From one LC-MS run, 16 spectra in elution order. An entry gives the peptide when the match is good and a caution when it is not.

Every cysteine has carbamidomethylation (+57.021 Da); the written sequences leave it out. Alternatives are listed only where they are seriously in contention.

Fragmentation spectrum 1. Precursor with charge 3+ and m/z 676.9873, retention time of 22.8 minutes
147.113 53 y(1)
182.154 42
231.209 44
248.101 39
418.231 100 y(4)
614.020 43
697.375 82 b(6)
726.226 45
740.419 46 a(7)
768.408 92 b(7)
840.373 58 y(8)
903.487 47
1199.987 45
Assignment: LRNANQAYQESTSM[Oxidation]PSSK via the M+1 peak - fairly confident, 90%
Elemental formula: C82H134N26O32S; Stretches of unproven order: L1-Q6, Y8-E10, S11-M14, P15-S17

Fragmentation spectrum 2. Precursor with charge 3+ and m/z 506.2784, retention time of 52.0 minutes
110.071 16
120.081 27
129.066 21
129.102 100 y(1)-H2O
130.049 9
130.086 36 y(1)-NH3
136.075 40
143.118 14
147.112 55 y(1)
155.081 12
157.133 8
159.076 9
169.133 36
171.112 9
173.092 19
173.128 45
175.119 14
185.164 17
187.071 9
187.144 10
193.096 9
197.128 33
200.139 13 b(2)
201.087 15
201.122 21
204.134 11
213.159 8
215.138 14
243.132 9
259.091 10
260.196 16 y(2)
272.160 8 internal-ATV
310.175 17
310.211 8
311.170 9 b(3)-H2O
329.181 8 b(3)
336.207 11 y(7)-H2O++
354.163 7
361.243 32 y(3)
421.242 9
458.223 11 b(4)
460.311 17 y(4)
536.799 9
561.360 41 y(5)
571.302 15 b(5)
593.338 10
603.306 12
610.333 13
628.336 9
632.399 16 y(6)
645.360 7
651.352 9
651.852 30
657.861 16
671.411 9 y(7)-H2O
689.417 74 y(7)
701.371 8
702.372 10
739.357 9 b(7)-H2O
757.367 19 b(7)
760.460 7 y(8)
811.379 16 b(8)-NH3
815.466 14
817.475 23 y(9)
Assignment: AKEQ[Deamidated]LEGAGATVTLK - confident, 99%
Elemental formula: C65H113N17O24; Error: -0.7 ppm; Stretches of unproven order: A1-K2

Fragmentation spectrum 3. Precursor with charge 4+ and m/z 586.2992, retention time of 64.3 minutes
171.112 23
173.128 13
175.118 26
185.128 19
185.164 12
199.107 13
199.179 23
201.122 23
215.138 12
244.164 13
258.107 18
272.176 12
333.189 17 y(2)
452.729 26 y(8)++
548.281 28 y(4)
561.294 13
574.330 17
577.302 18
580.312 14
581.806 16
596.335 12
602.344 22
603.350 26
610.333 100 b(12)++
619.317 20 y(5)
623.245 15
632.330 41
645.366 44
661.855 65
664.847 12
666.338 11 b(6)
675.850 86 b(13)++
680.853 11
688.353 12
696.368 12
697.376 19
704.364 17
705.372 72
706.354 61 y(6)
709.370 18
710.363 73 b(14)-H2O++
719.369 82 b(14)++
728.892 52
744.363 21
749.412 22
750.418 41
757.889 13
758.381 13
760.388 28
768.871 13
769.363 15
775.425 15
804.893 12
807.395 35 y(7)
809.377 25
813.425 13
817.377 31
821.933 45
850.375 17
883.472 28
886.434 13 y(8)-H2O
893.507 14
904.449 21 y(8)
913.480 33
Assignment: DAVRSHVRAVAGMSPTSATNWK via the M+1 peak - fairly confident, 90%
Elemental formula: C99H161N33O31S; Stretches of unproven order: D1-H6, V7-G12, T19-N20, W21-K22

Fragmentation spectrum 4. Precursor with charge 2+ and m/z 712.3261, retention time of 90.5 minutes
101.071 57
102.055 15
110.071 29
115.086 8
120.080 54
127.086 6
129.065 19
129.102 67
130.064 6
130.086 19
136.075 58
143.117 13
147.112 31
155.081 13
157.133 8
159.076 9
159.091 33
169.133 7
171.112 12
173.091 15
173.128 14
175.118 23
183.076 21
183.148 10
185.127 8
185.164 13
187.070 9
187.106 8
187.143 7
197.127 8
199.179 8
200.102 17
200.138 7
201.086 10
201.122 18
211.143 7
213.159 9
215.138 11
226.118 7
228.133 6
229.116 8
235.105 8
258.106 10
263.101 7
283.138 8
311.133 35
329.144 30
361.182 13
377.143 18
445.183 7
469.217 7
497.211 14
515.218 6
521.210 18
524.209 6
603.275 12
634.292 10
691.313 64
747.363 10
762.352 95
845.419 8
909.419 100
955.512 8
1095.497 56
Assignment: unidentified

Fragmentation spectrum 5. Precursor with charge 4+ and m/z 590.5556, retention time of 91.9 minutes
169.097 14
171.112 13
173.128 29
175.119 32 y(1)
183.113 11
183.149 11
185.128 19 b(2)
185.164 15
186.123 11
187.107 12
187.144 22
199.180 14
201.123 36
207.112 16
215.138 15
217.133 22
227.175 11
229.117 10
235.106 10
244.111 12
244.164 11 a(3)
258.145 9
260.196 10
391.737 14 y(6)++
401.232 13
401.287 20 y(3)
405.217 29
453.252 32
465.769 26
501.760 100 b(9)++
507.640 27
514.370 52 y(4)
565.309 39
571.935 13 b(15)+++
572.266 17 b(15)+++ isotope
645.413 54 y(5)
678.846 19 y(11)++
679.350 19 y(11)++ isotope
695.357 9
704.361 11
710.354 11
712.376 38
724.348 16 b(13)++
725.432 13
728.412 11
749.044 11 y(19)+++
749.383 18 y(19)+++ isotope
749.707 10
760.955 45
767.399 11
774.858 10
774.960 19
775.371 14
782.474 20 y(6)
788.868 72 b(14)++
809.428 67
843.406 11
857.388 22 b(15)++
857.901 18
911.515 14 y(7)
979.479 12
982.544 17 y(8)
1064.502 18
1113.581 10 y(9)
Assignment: IASTMARRDGWMAEHMLILR via the M+1 peak - confident, 99%
Elemental formula: C101H168N32O27S3; Stretches of unproven order: S3-D9, G10-W11

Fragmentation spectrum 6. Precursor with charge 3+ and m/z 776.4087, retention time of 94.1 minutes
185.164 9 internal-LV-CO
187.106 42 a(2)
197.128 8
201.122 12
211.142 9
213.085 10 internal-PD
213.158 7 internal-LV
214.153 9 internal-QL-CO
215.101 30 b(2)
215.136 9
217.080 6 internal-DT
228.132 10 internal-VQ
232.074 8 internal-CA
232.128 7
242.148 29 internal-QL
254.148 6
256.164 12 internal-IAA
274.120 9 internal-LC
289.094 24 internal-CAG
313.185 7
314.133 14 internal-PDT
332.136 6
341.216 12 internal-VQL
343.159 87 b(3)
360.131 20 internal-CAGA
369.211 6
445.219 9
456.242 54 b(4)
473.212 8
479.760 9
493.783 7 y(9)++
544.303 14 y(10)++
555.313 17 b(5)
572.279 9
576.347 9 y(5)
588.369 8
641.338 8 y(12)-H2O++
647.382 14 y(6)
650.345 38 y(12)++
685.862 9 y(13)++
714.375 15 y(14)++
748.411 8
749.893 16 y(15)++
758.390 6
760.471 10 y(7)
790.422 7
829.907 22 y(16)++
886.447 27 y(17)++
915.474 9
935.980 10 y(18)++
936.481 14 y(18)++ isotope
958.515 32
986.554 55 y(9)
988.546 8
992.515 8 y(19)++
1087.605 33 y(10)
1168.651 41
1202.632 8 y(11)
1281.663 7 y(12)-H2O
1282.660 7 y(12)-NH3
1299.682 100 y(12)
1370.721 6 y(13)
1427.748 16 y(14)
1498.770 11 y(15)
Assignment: DVQLVLCAGAPDTPEIAARTTK via the M+1 peak - confident, 99%
Elemental formula: C99H168N28O34S; Stretches of unproven order: D1-V2, P14-E15, A18-K22

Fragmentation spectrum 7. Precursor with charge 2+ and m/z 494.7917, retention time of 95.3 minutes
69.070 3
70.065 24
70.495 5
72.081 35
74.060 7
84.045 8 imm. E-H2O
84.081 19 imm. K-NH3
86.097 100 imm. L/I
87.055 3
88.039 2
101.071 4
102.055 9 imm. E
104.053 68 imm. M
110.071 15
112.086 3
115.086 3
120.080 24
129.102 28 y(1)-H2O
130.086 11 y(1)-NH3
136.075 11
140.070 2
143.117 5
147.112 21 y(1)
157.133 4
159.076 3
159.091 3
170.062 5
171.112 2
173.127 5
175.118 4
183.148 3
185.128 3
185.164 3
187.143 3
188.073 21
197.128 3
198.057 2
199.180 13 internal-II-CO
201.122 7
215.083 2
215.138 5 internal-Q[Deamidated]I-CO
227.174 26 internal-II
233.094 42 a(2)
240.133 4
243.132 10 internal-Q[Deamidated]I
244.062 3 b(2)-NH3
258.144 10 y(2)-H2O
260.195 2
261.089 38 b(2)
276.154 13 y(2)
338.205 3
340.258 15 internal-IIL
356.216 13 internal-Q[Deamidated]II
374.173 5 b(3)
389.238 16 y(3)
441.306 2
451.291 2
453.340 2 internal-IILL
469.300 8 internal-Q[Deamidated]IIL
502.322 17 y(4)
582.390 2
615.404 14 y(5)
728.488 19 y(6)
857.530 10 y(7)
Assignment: MQ[Deamidated]IILLEK - confident, 99%
Elemental formula: C45H81N9O13S; Error: +1.4 ppm; Stretches of unproven order: none

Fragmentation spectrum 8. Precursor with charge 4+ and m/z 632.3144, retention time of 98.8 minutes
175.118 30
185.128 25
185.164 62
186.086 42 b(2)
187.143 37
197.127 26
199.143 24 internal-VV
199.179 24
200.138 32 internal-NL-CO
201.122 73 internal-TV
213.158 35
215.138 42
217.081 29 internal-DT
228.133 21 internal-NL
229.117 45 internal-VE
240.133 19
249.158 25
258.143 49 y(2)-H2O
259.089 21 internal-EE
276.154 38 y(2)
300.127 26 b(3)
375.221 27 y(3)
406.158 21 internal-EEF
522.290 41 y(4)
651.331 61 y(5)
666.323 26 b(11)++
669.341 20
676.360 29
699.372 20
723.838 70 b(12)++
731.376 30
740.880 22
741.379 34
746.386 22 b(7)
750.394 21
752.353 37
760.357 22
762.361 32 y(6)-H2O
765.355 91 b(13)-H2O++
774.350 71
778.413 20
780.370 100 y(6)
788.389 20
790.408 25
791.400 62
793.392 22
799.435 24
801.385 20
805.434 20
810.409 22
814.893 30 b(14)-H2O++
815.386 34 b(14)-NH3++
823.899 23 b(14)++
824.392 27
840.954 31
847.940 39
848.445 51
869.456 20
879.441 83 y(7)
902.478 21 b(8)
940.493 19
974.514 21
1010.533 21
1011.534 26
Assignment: GQNLLGYRHYEDTVVEEFVEK via the M+1 peak - confident, 99%
Elemental formula: C113H169N29O37; Stretches of unproven order: G1-Q2, L4-Y7, H9-E11, T13-V14, E20-K21

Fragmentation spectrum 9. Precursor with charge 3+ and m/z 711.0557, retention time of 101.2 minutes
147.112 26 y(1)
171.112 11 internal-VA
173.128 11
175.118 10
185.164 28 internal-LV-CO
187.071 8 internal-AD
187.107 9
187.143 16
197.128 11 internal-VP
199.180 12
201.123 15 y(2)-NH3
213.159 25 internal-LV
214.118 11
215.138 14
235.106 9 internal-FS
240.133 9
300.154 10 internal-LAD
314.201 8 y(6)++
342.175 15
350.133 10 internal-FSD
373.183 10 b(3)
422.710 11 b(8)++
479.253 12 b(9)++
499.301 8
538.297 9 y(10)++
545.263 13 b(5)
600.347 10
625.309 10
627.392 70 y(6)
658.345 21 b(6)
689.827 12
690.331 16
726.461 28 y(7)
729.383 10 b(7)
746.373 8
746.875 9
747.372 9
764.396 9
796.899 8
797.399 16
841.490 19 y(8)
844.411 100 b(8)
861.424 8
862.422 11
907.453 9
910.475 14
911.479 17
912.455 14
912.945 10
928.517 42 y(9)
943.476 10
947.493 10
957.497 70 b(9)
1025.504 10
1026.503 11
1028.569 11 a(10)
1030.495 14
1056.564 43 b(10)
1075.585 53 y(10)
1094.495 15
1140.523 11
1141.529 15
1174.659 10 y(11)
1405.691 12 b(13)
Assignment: RTN[Deamidated]TALADLVFSDVPGRVAK - fairly confident, 95%
Elemental formula: C93H155N27O30; Error: +0.9 ppm; Stretches of unproven order: R1-N3, T4-A5, P15-A19

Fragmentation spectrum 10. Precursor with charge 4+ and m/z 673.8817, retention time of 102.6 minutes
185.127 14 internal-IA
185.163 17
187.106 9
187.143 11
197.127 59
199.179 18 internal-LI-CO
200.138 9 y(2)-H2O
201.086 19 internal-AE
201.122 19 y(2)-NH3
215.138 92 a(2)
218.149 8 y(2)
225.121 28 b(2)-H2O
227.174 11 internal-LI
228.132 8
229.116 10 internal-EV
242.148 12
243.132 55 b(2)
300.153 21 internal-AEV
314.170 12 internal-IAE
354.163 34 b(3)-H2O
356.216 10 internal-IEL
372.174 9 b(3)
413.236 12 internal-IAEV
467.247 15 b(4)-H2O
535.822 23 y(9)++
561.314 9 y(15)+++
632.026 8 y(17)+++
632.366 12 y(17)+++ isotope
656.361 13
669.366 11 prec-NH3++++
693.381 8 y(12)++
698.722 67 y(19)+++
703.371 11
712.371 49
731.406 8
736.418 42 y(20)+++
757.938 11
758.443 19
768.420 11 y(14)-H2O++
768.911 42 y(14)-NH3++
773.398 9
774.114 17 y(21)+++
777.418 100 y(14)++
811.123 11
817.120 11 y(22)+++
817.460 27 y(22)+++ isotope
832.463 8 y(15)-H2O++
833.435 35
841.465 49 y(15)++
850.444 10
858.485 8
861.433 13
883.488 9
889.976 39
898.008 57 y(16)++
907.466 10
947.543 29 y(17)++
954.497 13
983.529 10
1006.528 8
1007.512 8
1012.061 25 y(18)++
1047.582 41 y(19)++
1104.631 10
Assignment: EIELIAEVIKPAEADAQRRVIEAK via the M+1 peak - confident, 99%
Elemental formula: C118H203N33O38; Stretches of unproven order: E1-I2, P11-A12, E13-D15, A16-E22, A23-K24

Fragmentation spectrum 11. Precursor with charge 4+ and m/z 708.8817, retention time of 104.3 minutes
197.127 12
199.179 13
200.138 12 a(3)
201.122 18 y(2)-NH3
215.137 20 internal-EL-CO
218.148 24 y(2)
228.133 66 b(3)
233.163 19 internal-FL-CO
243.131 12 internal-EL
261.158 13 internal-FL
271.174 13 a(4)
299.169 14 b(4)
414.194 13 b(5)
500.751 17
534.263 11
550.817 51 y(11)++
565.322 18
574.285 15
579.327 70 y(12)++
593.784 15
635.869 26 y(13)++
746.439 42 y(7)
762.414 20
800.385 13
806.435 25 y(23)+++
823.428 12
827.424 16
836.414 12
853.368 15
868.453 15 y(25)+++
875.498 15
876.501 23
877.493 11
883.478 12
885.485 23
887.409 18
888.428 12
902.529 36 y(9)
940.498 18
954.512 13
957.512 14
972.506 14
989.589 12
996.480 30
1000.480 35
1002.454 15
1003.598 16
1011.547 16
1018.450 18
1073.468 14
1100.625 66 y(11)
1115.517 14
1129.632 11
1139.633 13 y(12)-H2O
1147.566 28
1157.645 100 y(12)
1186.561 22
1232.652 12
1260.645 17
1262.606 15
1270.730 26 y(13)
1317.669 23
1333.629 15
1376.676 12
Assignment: AGVADPNRPMGSFLFLGPTGVGKTELAK via the M+2 peak - fairly confident, 90%
Elemental formula: C127H204N34O37S; Stretches of unproven order: A1-V3, P6-F15, P18-T19, G20-V21, G22-L26, A27-K28

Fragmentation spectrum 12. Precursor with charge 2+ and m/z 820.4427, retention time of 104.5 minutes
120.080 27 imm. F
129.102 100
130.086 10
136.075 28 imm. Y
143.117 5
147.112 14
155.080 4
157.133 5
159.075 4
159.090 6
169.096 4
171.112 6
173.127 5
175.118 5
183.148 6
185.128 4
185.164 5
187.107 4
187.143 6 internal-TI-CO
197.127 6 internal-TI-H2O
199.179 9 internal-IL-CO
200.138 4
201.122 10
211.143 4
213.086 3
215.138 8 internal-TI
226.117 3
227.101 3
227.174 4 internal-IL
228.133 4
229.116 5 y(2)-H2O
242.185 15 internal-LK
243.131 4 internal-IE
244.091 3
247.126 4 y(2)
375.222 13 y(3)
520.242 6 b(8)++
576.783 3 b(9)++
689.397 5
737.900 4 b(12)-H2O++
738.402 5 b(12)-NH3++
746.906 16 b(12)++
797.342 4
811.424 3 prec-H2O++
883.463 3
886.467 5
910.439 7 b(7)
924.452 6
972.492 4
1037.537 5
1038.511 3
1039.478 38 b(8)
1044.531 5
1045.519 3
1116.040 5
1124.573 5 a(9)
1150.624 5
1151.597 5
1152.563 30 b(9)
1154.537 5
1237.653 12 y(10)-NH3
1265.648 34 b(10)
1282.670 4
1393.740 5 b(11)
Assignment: N[Deamidated]NRFYTIEILKVE - tentative, 60%; else NN[Deamidated]RFYTIEILKVE - doubtful, 30%

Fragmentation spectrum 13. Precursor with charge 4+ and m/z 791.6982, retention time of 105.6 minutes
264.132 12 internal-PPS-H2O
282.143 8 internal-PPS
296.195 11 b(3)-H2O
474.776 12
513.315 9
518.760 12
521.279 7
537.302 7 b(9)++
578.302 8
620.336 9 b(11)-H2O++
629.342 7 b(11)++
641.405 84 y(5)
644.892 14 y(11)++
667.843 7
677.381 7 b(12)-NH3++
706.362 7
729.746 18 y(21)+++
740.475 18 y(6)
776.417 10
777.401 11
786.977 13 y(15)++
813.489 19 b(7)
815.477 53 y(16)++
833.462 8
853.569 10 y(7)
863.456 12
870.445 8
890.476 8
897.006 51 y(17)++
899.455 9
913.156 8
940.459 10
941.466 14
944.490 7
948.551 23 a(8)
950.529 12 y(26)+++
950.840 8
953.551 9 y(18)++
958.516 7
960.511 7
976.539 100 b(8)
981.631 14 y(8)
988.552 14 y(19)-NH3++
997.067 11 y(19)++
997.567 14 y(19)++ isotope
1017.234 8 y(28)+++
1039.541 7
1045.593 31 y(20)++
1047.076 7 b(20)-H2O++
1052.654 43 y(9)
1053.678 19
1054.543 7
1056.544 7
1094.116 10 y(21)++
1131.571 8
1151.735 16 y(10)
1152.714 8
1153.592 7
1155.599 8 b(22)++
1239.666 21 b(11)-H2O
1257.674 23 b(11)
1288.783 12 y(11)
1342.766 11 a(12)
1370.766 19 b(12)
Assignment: LSLLTREYPPSIYGGAGVHVAQLVPQLRK via the M+1 peak - confident, 99%
Elemental formula: C145H236N40O39; Stretches of unproven order: S2-L3, L4-E7, G15-V18, P25-K29

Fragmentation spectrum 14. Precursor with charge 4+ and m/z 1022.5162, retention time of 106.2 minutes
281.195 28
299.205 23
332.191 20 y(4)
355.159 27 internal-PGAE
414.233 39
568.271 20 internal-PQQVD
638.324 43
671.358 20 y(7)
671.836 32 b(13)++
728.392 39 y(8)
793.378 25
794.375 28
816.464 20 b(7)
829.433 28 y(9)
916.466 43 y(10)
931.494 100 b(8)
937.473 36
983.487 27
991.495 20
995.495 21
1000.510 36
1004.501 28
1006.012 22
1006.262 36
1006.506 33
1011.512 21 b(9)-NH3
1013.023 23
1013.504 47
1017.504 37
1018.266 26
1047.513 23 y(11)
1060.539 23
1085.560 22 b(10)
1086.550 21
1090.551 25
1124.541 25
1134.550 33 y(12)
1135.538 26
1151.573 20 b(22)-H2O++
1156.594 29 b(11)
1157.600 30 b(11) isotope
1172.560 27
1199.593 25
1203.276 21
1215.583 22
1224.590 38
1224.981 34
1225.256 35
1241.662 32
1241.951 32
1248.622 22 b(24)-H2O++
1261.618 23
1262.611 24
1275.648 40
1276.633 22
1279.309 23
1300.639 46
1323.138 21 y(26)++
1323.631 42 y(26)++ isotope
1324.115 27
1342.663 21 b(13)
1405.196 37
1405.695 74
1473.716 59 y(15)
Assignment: LIHPQQVDPGAEGVDTGDYITIHGVPEISMSTGPEIAGGK via the M+1 peak - fairly confident, 90%
Elemental formula: C178H281N47O61S; Stretches of unproven order: L1-V7, P9-G10, E12-G13, D15-V25, P26-I28, P34-I36, A37-K40

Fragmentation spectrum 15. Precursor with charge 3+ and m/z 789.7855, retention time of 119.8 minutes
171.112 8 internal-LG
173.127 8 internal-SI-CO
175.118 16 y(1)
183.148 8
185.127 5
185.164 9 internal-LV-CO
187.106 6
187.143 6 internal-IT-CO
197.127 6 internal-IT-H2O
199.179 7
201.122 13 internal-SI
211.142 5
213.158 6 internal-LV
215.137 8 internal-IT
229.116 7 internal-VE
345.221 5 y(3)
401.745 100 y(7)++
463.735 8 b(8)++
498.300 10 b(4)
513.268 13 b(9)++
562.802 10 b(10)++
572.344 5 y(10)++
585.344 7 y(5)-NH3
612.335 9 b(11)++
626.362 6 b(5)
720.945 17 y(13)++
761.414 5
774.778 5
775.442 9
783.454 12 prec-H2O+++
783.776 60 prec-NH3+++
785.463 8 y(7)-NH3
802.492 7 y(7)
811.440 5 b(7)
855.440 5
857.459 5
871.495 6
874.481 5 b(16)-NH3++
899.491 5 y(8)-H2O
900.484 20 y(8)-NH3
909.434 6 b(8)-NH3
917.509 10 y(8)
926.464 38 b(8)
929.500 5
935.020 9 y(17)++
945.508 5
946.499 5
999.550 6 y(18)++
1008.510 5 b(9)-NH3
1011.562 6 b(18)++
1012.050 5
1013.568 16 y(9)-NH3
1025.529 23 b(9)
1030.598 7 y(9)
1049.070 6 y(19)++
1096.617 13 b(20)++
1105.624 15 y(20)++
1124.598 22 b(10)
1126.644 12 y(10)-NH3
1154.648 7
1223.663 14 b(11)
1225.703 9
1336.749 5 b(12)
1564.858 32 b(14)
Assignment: RLVEQGQDVVVLLDSITRLGR via the M+1 peak - confident, 99%
Elemental formula: C102H180N32O32; Stretches of unproven order: G6-Q7, S15-R18, L19-G20

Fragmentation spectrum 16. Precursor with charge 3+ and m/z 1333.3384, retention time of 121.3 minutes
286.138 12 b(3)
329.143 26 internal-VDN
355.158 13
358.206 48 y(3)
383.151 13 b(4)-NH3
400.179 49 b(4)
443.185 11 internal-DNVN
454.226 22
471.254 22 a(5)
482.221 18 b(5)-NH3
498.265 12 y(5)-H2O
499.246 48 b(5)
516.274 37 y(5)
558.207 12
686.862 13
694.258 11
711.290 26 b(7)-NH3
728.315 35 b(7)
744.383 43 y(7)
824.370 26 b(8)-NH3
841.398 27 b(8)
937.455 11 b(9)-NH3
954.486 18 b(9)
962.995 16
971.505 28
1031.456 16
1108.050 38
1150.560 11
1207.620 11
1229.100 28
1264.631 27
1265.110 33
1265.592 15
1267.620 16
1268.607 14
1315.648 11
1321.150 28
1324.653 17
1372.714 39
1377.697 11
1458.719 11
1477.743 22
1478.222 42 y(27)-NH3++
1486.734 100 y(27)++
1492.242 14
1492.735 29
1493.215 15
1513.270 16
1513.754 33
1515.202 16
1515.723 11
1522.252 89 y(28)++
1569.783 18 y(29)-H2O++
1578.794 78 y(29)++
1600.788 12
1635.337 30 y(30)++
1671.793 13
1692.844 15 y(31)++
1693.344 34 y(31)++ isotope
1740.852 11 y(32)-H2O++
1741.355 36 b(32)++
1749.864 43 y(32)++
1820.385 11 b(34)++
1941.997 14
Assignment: AVDNVNDIIAPEIIGFDAADQRGLDQLM[Oxidation]IELDGTPNK via the M+1 peak - tentative, 50%; else AVDNVNDIIAP[Oxidation]EIIGFDAADQRGLDQLMIELDGTPNK via the M+1 peak - tentative, 40%

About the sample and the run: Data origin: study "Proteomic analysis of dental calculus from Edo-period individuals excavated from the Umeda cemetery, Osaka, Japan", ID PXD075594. The sample: organism: Homo sapiens; material: dental calculus (archaeological). The digestion used trypsin. Fragmentation was carried out by HCD, with Q Exactive Plus as the instrument.